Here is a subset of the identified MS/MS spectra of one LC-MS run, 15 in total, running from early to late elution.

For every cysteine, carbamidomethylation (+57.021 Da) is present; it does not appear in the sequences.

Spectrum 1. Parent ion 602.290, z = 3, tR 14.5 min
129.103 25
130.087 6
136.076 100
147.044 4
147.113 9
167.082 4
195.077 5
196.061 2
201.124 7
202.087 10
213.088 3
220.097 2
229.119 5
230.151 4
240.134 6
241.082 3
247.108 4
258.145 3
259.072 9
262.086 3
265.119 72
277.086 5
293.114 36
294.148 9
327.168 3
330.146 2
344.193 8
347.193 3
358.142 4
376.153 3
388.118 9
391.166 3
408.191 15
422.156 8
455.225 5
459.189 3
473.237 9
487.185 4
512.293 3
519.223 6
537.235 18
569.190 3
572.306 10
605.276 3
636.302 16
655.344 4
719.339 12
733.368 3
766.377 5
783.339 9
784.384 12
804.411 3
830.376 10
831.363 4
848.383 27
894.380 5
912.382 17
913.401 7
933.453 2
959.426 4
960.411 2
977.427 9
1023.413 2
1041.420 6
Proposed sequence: VEKEEEQEAKEEAEK (confidence 0.90)
Peak labels: 129.103 y1-H2O+, 147.113 y1+, 201.124 a2+, 130.087 y1-NH3+, 229.119 b2+, 605.276 y5+, 258.145 y2-H2O+, 804.411 y7+, 733.368 y6+, 347.193 y3+, 933.453 y8+

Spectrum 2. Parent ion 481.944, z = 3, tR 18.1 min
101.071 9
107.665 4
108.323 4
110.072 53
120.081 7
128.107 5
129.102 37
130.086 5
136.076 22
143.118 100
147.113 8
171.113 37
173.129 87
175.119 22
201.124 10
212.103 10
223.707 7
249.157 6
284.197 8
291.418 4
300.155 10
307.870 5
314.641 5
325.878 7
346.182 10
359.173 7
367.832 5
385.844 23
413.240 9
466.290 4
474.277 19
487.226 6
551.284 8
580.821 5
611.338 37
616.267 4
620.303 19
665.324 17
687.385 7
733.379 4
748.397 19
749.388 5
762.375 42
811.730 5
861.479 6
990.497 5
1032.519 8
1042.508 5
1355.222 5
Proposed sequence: GIIGLEIHHGNRK (confidence 0.99)
Peak labels: 143.118 a2+, 110.072 imm. H, 611.338 y5+, 129.102 y1-H2O+, 171.113 b2+, 474.277 y4+, 748.397 y6+, 300.155 int GLE, 413.240 int IGLE, 147.113 y1+, 284.197 b3+, 861.479 y7+, 580.821 y10++, 130.086 y1-NH3+

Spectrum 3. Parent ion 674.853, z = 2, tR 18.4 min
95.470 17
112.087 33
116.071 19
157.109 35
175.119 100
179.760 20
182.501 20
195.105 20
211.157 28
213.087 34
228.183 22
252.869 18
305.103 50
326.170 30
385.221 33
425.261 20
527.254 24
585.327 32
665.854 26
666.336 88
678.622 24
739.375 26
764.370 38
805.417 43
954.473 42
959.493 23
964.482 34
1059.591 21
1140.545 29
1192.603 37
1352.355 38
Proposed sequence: RVELSYGPGGASR (confidence 0.99)
Peak labels: 175.119 y1+, 666.336 precursor-NH3++, 805.417 b7+, 764.370 y8+, 1192.603 y12+, 157.109 y1-H2O+, 964.482 y10+, 385.221 b3+, 112.087 imm. R-NH3, 585.327 b5+, 665.854 precursor-H2O++, 527.254 y6-NH3+, 959.493 b9+, 228.183 a2+
Looks chimeric with: LPDASQAQDHLR [z=2] - 326.170 b3+, 425.261 y3+, 954.473 y8+, 1140.545 y10+

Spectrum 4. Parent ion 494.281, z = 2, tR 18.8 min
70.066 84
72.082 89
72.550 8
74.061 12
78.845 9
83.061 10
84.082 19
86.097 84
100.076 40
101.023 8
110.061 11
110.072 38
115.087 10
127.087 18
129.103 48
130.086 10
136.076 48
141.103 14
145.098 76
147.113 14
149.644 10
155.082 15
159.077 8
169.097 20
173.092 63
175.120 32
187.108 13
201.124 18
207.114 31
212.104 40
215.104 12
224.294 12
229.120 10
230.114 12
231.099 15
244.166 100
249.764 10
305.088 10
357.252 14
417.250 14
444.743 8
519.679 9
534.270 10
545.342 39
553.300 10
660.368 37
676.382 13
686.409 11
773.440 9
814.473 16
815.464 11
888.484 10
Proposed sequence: VDLDKIER (confidence 0.95)
Peak labels: 72.082 imm. V, 86.097 imm. L/I, 545.342 y4+, 660.368 y5+, 175.120 y1+, 84.082 imm. K-NH3, 417.250 y3+, 187.108 a2+, 215.104 b2+, 888.484 y7+, 553.300 b5-H2O+, 773.440 y6+, 444.743 y7++
Looks chimeric with: ATGATEVLPK [z=2] - 147.113 y1+, 173.092 b2+, 230.114 b3+, 244.166 y2+, 357.252 y3+, 686.409 y6+, 814.473 y8+

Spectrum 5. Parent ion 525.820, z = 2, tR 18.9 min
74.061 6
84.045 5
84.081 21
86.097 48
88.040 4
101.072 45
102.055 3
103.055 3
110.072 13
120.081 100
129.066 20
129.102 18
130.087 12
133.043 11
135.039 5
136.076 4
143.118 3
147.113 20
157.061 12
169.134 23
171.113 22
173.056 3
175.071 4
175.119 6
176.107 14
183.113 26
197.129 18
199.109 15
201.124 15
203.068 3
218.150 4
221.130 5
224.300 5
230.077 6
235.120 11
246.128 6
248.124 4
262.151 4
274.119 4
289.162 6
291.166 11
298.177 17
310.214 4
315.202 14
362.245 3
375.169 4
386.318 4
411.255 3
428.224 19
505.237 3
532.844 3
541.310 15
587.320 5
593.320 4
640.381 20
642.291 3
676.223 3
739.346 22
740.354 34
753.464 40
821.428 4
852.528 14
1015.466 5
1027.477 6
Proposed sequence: TPVLVLHGSK (confidence 0.99)
Peak labels: 86.097 imm. L/I, 753.464 y7+, 171.113 a2+, 84.081 imm. K-NH3, 147.113 y1+, 640.381 y6+, 428.224 y4+, 129.102 y1-H2O+, 298.177 b3+, 541.310 y5+, 199.109 b2+, 852.528 y8+, 110.072 imm. H, 130.087 y1-NH3+, 291.166 y3+, 74.061 a1+, 262.151 y5-H2O++, 310.214 int PVL, 411.255 b4+

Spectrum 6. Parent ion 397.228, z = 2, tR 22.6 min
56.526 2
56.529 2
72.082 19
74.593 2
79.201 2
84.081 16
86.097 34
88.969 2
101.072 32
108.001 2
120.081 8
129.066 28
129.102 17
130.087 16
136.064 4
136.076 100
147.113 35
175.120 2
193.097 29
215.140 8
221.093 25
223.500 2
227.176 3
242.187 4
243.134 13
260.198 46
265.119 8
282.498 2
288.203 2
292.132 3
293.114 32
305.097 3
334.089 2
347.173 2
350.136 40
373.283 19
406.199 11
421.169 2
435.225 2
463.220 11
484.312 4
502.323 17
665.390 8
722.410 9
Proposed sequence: AGYEILK (confidence 0.99)
Peak labels: 136.076 imm. Y, 260.198 y2+, 350.136 int GYE, 147.113 y1+, 86.097 imm. L/I, 101.072 a2+, 293.114 int YE, 193.097 int GY-CO, 129.066 b2+, 221.093 int GY, 373.283 y3+, 129.102 y1-H2O+, 502.323 y4+, 84.081 imm. K-NH3, 130.087 y1-NH3+, 243.134 int EI, 463.220 int GYEI, 406.199 int YEI, 722.410 y6+, 215.140 int EI-CO, 665.390 y5+, 265.119 int YE-CO, 242.187 y2-H2O+, 484.312 y4-H2O+, 292.132 b3+, 227.176 int IL, 421.169 b4+

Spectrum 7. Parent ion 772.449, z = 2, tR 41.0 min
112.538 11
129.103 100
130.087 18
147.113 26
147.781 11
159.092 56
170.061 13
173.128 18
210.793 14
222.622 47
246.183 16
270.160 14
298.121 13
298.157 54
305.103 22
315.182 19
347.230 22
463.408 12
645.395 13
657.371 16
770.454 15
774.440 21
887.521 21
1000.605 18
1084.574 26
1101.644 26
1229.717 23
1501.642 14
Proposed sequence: KWQTLIEANITVK (confidence 0.99)
Peak labels: 129.103 y1-H2O+, 159.092 imm. W, 298.157 b2-NH3+, 1101.644 y10+, 147.113 y1+, 1084.574 b9+, 1229.717 y11+, 347.230 y3+, 887.521 y8+, 774.440 y7+, 315.182 b2+, 130.087 y1-NH3+, 1000.605 y9+, 657.371 b5+, 246.183 y2+, 770.454 b6+, 645.395 y6+

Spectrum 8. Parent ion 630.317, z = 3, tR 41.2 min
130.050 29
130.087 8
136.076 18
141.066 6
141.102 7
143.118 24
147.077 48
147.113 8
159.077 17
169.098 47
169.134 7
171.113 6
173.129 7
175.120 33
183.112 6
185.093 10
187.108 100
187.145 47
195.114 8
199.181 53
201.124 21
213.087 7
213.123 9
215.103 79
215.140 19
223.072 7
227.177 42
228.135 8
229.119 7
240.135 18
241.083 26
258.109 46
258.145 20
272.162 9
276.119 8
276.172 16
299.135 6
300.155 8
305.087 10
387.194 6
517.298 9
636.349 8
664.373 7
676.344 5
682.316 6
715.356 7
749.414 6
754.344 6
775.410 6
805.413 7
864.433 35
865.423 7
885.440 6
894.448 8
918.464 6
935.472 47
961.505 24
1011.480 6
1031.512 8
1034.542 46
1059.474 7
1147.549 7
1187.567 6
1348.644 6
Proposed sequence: VDVGTTGLDHTEFKLEQ (confidence 0.90)
Peak labels: 187.108 a2+, 215.103 b2+, 147.077 y1+, 258.109 y2-H2O+, 130.050 y1-NH3+, 258.145 int VGT, 240.135 int VGT-H2O, 517.298 y4+, 272.162 int TGL, 276.119 y2+, 1031.512 y8+, 894.448 y7+, 664.373 y5+, 775.410 y6-H2O+

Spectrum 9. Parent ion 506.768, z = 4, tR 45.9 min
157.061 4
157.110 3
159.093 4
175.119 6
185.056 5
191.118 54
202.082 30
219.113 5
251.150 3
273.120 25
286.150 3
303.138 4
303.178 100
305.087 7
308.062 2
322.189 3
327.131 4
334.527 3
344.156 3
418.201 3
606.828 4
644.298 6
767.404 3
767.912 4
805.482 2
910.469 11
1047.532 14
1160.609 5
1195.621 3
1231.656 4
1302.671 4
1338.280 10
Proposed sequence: AFSNAALHWILRPEDQR (confidence 0.90)
Peak labels: 303.178 y2+, 191.118 a2+, 202.082 int SN, 273.120 int SNA, 644.298 y5+, 175.119 y1+, 219.113 b2+, 159.093 imm. W, 606.828 y9++, 157.110 y1-H2O+, 251.150 int LH, 344.156 int SNAA, 1195.621 y9-NH3+, 418.201 y3+, 286.150 y2-NH3+, 322.189 int ALH

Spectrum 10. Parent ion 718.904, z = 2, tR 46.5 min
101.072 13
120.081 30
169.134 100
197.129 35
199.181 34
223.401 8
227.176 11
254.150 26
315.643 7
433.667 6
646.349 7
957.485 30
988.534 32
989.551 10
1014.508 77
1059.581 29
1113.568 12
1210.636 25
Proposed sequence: ILPVGPVDEIEQK (confidence 0.90)
Peak labels: 1014.508 y9+, 199.181 a2+, 957.485 y8+, 254.150 int PVG, 1210.636 y11+, 101.072 imm. Q, 1113.568 y10+, 227.176 b2+, 646.349 y5+

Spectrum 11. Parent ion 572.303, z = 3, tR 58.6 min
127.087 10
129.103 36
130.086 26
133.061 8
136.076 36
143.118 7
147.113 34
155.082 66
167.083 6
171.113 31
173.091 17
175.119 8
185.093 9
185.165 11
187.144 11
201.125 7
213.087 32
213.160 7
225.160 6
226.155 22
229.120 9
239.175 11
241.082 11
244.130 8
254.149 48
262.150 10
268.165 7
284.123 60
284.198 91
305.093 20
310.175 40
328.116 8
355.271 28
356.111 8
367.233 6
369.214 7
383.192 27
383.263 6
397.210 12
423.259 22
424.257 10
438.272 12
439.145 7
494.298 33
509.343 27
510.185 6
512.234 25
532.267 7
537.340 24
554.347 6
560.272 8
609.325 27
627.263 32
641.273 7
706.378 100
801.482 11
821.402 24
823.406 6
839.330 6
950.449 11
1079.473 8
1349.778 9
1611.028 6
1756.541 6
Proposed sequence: LGLVPGVEEDPDALYK (confidence 0.99)
Peak labels: 706.378 y6+, 284.198 b3+, 155.082 int PG, 284.123 int PDA, 254.149 int VPG, 310.175 y2+, 129.103 y1-H2O+, 136.076 imm. Y, 147.113 y1+, 494.298 y4+, 213.087 int DP, 627.263 int PGVEED, 171.113 b2+, 355.271 a4+, 609.325 y5+, 509.343 a6+, 383.192 int PGVE, 130.086 y1-NH3+, 512.234 int PGVEE, 537.340 b6+, 821.402 y7+, 423.259 y3+, 397.210 int PDAL, 185.165 int LV-CO, 950.449 y8+, 127.087 int PG-CO, 185.093 int DP-CO, 229.120 int VE, 560.272 int PDALY, 328.116 int DPD, 143.118 a2+, 213.160 int LV, 201.125 int VE-CO, 367.233 int GLVP, 383.263 b4+

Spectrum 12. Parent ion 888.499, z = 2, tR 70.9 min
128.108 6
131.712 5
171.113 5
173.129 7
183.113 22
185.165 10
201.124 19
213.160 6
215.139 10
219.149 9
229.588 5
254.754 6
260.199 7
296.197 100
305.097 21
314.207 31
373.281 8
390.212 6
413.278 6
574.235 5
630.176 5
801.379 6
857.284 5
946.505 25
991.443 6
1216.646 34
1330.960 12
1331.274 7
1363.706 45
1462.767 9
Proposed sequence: VTLVFGNVSEEDILLK (confidence 0.90)
Peak labels: 296.197 b3-H2O+, 1363.706 y12+, 1216.646 y11+, 314.207 b3+, 946.505 y8+, 183.113 b2-H2O+, 201.124 b2+, 185.165 int LV-CO, 215.139 int TL, 1462.767 y13+, 373.281 y3+, 173.129 a2+, 260.199 y2+, 413.278 b4+, 213.160 int LV

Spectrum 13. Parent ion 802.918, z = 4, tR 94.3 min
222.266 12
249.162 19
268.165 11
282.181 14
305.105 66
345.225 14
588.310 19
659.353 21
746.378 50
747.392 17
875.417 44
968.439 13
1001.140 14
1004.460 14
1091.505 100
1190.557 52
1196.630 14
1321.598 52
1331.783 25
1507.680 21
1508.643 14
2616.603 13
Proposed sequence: VITSGGVAAGLDATLYLVSVMVSEESANEVAR (confidence 0.90)
Peak labels: 1091.505 y10+, 1190.557 y11+, 1321.598 y12+, 746.378 y7+, 875.417 y8+, 659.353 y6+, 1507.680 y14+, 588.310 y5+, 1004.460 y9+, 345.225 y3+

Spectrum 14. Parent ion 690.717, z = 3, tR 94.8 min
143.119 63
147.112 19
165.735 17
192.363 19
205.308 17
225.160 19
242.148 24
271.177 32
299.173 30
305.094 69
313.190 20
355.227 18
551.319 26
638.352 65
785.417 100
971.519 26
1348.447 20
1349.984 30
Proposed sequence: GAGILAAVAVFESVFSGYLAK (confidence 0.90)
Peak labels: 785.417 y7+, 638.352 y6+, 271.177 a4+, 299.173 b4+, 551.319 y5+, 971.519 y9+, 242.148 int AGI, 313.190 int AAVA, 147.112 y1+

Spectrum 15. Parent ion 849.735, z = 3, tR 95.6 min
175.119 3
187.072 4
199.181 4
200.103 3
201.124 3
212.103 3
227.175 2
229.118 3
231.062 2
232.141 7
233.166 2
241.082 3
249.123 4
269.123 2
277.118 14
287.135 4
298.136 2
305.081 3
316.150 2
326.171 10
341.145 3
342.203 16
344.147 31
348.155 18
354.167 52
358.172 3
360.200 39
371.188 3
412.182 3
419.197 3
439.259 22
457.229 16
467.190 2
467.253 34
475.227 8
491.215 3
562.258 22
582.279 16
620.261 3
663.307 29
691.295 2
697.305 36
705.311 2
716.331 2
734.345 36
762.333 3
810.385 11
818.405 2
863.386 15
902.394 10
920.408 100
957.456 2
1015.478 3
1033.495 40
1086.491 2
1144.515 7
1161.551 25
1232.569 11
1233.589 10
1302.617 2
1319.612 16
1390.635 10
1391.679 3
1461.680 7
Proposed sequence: (pyro)-QELLDDIFEAASAQLGEATSDQGR (confidence 0.99)
Peak labels: 920.408 y9+, 354.167 b3+, 1033.495 y10+, 360.200 y3+, 734.345 y7+, 697.305 b6+, 467.253 b4+, 344.147 int LDD, 663.307 y6+, 1161.551 y11+, 439.259 a4+, 562.258 y5+, 348.155 int FEA, 342.203 int LLD, 457.229 int LLDD, 582.279 b5+, 1319.612 y13+, 863.386 y8+, 277.118 int FE, 810.385 b7+, 326.171 a3+, 902.394 y9-H2O+, 475.227 y4+, 1144.515 y11-NH3+, 232.141 y2+, 249.123 int FE-CO, 287.135 int SAQ, 187.072 int GE, 199.181 int LL-CO, 358.172 int ASAQ, 491.215 int DDIF, 229.118 int LD, 201.124 int LD-CO, 241.082 b2+, 200.103 int AQ, 1015.478 y10-H2O+, 175.119 y1+, 957.456 b8+, 231.062 int DD, 716.331 y7-H2O+, 227.175 int LL, 1086.491 b9+, 269.123 int SAQ-H2O

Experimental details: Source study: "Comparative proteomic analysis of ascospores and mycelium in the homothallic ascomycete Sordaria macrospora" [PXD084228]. In terms of species, the sample is from Sordaria macrospora. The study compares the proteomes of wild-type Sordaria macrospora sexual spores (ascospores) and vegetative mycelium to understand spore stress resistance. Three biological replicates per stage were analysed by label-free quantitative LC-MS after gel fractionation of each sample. The sample: genotype: wild type; medium: SWG medium. The enzyme used for digestion was trypsin. Which instrument and fragmentation? Q Exactive HF and HCD.